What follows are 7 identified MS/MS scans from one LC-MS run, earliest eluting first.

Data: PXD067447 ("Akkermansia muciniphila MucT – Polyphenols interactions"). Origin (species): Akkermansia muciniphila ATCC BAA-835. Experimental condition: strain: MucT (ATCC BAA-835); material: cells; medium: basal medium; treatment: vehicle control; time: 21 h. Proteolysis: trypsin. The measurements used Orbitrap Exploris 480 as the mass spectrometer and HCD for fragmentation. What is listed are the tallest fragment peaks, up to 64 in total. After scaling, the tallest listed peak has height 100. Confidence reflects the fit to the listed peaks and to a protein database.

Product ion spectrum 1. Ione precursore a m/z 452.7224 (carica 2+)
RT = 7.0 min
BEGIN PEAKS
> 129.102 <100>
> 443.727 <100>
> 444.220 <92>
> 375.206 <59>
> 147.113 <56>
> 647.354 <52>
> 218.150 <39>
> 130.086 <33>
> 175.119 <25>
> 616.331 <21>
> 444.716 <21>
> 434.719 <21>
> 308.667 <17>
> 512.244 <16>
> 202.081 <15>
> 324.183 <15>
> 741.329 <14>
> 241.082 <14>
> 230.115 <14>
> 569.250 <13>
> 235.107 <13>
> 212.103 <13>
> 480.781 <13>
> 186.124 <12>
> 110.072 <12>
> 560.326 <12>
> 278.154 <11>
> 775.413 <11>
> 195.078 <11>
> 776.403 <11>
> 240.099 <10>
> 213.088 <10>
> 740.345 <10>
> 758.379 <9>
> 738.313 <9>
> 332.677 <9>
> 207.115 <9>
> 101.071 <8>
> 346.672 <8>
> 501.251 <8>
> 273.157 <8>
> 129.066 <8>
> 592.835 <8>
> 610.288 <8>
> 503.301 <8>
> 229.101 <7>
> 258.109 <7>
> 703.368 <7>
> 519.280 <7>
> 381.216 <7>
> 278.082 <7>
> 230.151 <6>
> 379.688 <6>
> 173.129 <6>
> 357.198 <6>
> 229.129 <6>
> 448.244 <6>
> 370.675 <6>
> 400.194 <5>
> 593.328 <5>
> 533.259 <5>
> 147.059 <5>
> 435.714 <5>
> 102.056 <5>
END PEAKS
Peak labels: 102.056 imm(E), 202.081 b2, 308.667 y6^2, 370.675 b8-17^2, 448.244 y4, 519.280 y5, 616.331 y6, 703.368 y7, 740.345 b8-17
Leading candidate: NSSPATKAE, probability 0.90
PTMs: none
Elemental formula: C36H61N11O16
Monoisotopic mass: 903.4298 Da
Matched intensity: 9%
Bond coverage: 4 of 8
Order not shown by the fragments: N1-S2, T6-E9

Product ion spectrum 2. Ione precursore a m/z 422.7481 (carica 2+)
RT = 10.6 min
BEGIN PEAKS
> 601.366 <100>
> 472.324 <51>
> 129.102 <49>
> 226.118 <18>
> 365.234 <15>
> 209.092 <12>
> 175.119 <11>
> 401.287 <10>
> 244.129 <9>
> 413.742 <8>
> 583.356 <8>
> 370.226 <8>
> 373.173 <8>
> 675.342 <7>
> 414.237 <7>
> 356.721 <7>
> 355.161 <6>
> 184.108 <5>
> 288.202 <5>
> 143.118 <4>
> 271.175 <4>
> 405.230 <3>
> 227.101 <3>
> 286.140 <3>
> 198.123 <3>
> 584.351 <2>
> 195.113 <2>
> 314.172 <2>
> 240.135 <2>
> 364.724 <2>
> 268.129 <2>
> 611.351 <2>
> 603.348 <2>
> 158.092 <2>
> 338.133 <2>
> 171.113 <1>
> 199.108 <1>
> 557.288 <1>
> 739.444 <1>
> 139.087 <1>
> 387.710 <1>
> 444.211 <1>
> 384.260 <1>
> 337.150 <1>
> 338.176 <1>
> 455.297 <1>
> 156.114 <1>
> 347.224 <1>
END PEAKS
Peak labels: 158.092 y1-17, 175.119 y1, 226.118 b2-18, 227.101 b2-17, 244.129 b2, 271.175 y2-17, 288.202 y2, 314.172 int. EAL, 355.161 b3-18, 356.721 y6-17^2, 365.234 y6^2, 373.173 b3, 384.260 y3-17, 401.287 y3, 413.742 precursor-18^2, 414.237 precursor-17^2, 444.211 b4, 455.297 y4-17, 472.324 y4, 557.288 b5, 583.356 y5-18, 601.366 y5
Leading candidate: DKEALIR, probability 0.99
PTMs: none
Elemental formula: C36H65N11O12
Monoisotopic mass: 843.4814 Da
Matched intensity: 70%
Bond coverage: 6 of 6
Order not shown by the fragments: none

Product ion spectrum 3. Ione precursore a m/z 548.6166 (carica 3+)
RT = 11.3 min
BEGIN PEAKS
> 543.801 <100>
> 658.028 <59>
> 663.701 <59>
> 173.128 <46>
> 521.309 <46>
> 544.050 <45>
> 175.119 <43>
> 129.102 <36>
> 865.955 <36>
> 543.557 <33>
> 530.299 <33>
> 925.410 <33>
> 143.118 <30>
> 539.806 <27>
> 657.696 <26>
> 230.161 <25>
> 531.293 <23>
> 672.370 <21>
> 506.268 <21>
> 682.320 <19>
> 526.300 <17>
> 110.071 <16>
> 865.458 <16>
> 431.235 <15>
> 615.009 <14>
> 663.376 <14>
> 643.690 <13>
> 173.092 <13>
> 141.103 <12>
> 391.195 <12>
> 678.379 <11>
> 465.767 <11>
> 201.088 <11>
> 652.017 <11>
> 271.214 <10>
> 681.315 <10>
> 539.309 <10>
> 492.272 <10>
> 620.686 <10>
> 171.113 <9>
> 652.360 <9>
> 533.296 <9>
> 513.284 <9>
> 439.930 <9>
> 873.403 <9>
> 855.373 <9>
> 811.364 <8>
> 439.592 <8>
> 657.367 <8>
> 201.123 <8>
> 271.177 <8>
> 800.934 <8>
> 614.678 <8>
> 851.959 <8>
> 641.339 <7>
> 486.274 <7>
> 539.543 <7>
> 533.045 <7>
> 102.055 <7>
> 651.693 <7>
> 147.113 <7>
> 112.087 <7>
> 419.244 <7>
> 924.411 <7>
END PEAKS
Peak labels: 102.055 imm(E), 112.087 imm(R-17), 173.092 a2, 175.119 y1, 201.088 b2, 431.235 y4, 492.272 y9-17^2, 513.284 y5-17, 530.299 y5, 641.339 y6-17, 855.373 b8-18, 873.403 b8
Leading candidate: AEAEKDQTIQVANAR, probability 0.90
PTMs: none
Elemental formula: C67H114N22O26
Monoisotopic mass: 1642.8275 Da
Matched intensity: 14%
Bond coverage: 5 of 14
Order not shown by the fragments: A1-E2, A3-T8, I9-Q10, A12-A14

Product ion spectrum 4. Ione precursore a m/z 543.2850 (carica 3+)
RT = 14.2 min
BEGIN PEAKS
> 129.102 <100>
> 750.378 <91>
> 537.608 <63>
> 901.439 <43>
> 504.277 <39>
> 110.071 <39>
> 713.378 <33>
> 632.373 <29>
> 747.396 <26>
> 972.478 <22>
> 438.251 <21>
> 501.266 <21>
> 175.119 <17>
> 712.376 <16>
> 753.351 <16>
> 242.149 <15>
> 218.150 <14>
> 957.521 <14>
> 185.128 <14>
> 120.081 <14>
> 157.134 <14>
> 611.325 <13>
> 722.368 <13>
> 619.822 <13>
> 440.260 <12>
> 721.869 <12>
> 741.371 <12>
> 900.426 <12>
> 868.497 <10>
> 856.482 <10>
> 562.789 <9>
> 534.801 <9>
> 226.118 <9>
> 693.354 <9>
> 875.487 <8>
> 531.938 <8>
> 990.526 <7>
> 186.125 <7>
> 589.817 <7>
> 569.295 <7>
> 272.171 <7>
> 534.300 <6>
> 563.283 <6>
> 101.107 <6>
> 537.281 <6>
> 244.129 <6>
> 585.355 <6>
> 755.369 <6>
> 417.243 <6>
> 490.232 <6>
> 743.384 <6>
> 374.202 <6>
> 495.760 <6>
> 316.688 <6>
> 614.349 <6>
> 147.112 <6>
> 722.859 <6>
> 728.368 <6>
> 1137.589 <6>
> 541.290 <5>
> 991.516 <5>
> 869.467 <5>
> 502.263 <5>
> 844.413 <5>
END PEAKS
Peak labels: 101.107 a1, 120.081 imm(F), 175.119 y1, 186.125 b2, 226.118 b3-17, 244.129 y4-17^2, 316.688 y5^2, 374.202 y6^2, 417.243 y3, 438.251 y7^2, 490.232 b9-17^2, 495.760 y8^2, 504.277 y4, 537.281 precursor-18^3, 537.608 precursor-17^3, 562.789 b10^2, 569.295 y9^2, 619.822 y10^2, 632.373 y5, 693.354 y11^2, 721.869 y12^2, 722.368 y12^2 M+1, 741.371 y13-18^2, 747.396 y6, 750.378 y13^2, 753.351 b7, 875.487 y7, 990.526 y8, 1137.589 y9
Leading candidate: KGGFTFDKDKSIER, probability 0.99
PTMs: none
Elemental formula: C72H114N20O23
Monoisotopic mass: 1626.8366 Da
Matched intensity: 48%
Bond coverage: 12 of 13
Order not shown by the fragments: I12-E13
Another precursor seems to contribute: KTLEIPADAK, 2+, precursor 543.31. Ions: 147.112 y1, 218.150 y2, 501.266 y5, 585.355 b5, 614.349 y6, 856.482 y8, 957.521 y9

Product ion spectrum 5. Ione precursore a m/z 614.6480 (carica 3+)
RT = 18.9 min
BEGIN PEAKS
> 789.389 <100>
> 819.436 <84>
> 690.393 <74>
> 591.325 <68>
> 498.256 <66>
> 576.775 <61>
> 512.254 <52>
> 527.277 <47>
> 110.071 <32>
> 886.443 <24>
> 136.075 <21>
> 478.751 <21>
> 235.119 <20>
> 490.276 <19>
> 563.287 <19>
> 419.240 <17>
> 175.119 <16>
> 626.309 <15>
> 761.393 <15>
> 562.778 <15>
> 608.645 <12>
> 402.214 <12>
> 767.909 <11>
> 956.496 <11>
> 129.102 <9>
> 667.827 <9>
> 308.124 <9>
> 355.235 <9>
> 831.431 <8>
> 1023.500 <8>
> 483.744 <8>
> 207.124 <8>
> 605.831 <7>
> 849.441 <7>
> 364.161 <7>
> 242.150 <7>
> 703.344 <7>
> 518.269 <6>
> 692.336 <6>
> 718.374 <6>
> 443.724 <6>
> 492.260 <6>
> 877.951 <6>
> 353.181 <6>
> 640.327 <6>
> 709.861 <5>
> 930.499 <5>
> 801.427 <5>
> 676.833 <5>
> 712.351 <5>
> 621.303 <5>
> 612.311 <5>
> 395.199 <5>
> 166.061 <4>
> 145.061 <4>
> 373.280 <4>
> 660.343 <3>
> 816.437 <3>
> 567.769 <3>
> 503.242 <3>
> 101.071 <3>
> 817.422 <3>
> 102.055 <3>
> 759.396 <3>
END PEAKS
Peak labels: 102.055 imm(E), 110.071 imm(H), 136.075 imm(Y), 145.061 b2, 175.119 y1, 207.124 int. PH-28, 235.119 int. PH, 308.124 b3, 364.161 int. EPH, 395.199 b7^2, 402.214 y3-17, 419.240 y3, 443.724 b8^2, 478.751 y8^2, 490.276 y4, 512.254 b9^2, 518.269 y9-18^2, 527.277 y9^2, 567.769 b10-18^2, 576.775 b10^2, 591.325 y5, 608.645 precursor-18^3, 626.309 b11^2, 640.327 y11^2, 660.343 b6, 667.827 b12-18^2, 676.833 b12^2, 690.393 y6, 703.344 b13-18^2, 709.861 y12-17^2, 712.351 b13^2, 718.374 y12^2, 759.396 y13-17^2, 761.393 a7, 767.909 y13^2, 789.389 b7, 801.427 y7-18, 819.436 y7, 849.441 y14^2, 877.951 y15^2, 886.443 b8, 956.496 y8, 1023.500 b9
Leading candidate: SGYVRPEPHEVTAPFR, probability 0.99
PTMs: none
Elemental formula: C83H124N24O24
Monoisotopic mass: 1840.9220 Da
Matched intensity: 81%
Bond coverage: 14 of 15
Order not shown by the fragments: P14-F15

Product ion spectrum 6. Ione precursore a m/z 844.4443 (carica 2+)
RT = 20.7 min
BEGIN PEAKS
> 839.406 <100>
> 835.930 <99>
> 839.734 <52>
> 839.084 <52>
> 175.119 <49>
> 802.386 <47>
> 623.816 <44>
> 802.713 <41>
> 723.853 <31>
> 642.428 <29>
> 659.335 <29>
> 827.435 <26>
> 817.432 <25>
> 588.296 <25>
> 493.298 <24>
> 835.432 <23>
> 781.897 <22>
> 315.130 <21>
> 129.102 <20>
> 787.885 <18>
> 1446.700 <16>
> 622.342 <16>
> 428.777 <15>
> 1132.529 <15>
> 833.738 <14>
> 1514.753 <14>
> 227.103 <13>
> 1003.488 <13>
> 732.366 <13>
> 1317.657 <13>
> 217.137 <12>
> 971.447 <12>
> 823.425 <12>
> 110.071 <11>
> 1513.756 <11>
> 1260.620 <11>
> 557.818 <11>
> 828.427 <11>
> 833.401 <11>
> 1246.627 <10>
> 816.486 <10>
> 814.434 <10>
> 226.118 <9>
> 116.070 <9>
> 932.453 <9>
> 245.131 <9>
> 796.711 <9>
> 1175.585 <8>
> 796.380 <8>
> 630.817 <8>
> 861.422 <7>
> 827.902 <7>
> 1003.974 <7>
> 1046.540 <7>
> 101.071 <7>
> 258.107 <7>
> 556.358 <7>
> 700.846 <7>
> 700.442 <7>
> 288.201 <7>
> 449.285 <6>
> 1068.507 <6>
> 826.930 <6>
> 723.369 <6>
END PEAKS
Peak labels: 175.119 y1, 217.137 a2, 245.131 b2, 288.201 y2, 428.777 y7^2, 493.298 y8^2, 557.818 y9^2, 622.342 y10^2, 700.442 y6, 700.846 b12^2, 835.432 precursor-18^2, 835.930 precursor-17^2, 1513.756 b13, 1514.753 b13 M+1
Leading candidate: MLAEEEERVNKALR, probability 0.99
PTMs: none
Elemental formula: C70H122N22O24S
Monoisotopic mass: 1686.8723 Da
Matched intensity: 25%
Bond coverage: 8 of 13
Order not shown by the fragments: M1-L2, A3-E4, V9-A12
Another precursor seems to contribute: VIVHMLSHEEAAEQP, 2+, precursor 845.42. Ions: 116.070 y1, 449.285 b4, 1046.540 b9, 1175.585 b10, 1246.627 b11, 1317.657 b12, 1446.700 b13

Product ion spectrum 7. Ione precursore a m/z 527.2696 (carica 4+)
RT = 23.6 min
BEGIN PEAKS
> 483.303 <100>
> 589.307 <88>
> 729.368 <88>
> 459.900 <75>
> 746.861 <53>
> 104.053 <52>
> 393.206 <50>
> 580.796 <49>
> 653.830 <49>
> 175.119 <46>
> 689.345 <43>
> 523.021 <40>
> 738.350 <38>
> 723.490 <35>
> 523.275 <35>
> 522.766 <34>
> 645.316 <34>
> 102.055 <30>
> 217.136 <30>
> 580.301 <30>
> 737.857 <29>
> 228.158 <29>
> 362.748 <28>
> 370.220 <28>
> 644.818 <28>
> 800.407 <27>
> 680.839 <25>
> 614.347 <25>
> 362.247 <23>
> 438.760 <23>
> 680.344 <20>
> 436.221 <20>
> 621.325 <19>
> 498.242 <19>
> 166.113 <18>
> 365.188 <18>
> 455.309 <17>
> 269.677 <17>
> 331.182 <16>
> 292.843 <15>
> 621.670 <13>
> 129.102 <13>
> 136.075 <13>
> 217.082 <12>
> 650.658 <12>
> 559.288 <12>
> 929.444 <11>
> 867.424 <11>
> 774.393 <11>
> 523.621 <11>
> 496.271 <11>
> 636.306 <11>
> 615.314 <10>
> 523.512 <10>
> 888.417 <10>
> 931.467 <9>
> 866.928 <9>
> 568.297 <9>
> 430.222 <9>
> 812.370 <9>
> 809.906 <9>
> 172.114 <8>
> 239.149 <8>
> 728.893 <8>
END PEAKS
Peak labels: 102.055 imm(E), 104.053 imm(M), 166.113 y2^2, 175.119 y1, 239.149 b2-17, 292.843 y6^3, 331.182 y7^3, 365.188 b6^2, 370.220 b3, 393.206 y9^3, 436.221 y10^3, 438.760 y6^2, 455.309 a4, 459.900 y11^3, 483.303 b4, 496.271 y7^2, 498.242 y12^3, 522.766 precursor-18^4, 523.021 precursor-18^4 M+1, 523.275 precursor-18^4 M+2, 580.301 y9-18^2, 580.796 y9-17^2, 589.307 y9^2, 614.347 b5, 644.818 y10-18^2, 645.316 y10-17^2, 653.830 y10^2, 680.344 y11-18^2, 680.839 y11-17^2, 689.345 y11^2, 729.368 b6, 737.857 y12-18^2, 738.350 y12-17^2, 746.861 y12^2, 800.407 b7, 812.370 y13^2, 888.417 b15^2, 929.444 b8
Leading candidate: VRNLMDAEGEDRIFERR, probability 0.99
PTMs: none
Elemental formula: C87H144N30O29S
Monoisotopic mass: 2105.0436 Da
Matched intensity: 77%
Bond coverage: 10 of 16
Order not shown by the fragments: V1-N3, G9-E10, R12-E15